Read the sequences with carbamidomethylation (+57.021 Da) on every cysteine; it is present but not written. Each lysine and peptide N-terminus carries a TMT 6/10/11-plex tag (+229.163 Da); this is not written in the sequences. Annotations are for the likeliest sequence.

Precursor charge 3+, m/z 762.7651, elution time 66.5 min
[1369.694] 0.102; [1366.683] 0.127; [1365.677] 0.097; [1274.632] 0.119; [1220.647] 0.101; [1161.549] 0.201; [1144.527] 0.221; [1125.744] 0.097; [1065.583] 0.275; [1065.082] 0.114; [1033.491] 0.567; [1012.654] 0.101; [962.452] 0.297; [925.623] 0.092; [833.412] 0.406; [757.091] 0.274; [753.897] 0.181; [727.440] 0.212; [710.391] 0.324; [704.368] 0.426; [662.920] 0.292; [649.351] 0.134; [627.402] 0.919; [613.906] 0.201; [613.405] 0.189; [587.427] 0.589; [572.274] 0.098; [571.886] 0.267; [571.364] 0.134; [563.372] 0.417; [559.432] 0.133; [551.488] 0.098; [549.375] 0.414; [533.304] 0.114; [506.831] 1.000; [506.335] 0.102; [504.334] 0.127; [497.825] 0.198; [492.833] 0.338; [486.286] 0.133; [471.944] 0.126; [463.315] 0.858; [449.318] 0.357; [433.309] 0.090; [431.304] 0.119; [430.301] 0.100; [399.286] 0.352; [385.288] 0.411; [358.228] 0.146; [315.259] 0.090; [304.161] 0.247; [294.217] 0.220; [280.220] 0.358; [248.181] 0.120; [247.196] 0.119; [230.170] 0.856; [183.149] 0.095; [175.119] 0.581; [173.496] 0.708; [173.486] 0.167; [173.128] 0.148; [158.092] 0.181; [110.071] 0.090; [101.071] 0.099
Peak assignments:
y1: 175.12
y5: 533.30
y7: 704.37
y8: 833.41
y9: 962.45
y10: 1033.49
y11: 1161.55
y12: 1274.63
b1: 587.43
b1++: 294.22
b3++: 399.29
b4: 925.62
b4++: 463.32
b5: 1012.65
b5++: 506.83
b6: 1125.74
b6++: 563.37
b7++: 627.40
b8++: 662.92
b9++: 727.44
y1-NH3: 158.09
y11-NH3: 1144.53
y11-H2O++: 572.27
b5-H2O++: 497.83
a1: 559.43
prec-NH3+++: 757.09
Imm-Q: 101.07
whole tag: 230.17
Candidates:
  KPLQSLQAEEGNSASLR, 99%
Elemental formula: C92[13C]8H170N26[15N]2O32 | Monoisotopic mass: 2285.2745 Da | Explained intensity: 59% | Measured neutral mass: 2285.273 Da

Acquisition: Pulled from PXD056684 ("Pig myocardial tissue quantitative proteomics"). Organism of origin: Sus scrofa domesticus. The sample: strain: Large White; material: myocardial tissue. Enzyme: trypsin. Spectra were acquired by HCD fragmentation; the instrument was Orbitrap Fusion.